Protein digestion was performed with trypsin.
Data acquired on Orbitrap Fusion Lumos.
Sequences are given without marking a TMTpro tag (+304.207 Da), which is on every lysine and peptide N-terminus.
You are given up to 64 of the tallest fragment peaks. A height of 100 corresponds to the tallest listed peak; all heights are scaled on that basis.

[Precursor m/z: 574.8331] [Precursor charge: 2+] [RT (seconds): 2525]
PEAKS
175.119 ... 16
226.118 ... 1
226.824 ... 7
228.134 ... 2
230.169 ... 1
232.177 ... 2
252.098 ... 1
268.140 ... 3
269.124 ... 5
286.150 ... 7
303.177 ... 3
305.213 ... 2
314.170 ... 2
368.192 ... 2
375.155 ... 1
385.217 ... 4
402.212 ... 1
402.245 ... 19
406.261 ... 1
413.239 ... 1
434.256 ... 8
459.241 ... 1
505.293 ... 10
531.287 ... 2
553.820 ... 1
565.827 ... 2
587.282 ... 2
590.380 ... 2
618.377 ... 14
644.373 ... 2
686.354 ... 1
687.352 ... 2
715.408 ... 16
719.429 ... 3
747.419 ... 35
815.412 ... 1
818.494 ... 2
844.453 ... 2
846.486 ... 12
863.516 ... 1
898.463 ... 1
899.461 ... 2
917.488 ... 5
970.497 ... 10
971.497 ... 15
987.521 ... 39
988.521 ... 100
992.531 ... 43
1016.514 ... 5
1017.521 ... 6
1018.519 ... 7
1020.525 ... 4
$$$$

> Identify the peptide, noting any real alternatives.
EALEVQR 0.99

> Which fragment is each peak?
| m/z | ion |
|---|---|
| 175.119 | y1 |
| 286.150 | y2-NH3 |
| 303.177 | y2 |
| 305.213 | tag ion |
| 314.170 | internal ALE |
| 385.217 | y3-NH3 |
| 402.245 | y3 |
| 406.261 | a1 |
| 413.239 | internal ALEV |
| 434.256 | b1 |
| 505.293 | b2 |
| 531.287 | y4 |
| 565.827 | parent-H2O^2+ |
| 590.380 | a3 |
| 618.377 | b3 |
| 644.373 | y5 |
| 715.408 | y6 |
| 719.429 | a4 |
| 747.419 | b4 |
| 818.494 | a5 |
| 846.486 | b5 |

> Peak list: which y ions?
y1, y2, y3, y4, y5 and y6.

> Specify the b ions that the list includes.
b1, b2, b3, b4 and b5.

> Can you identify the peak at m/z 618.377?
Ion: b3. m/z: 618.377. Corresponds to the first 3 residues (EAL), charge 1+.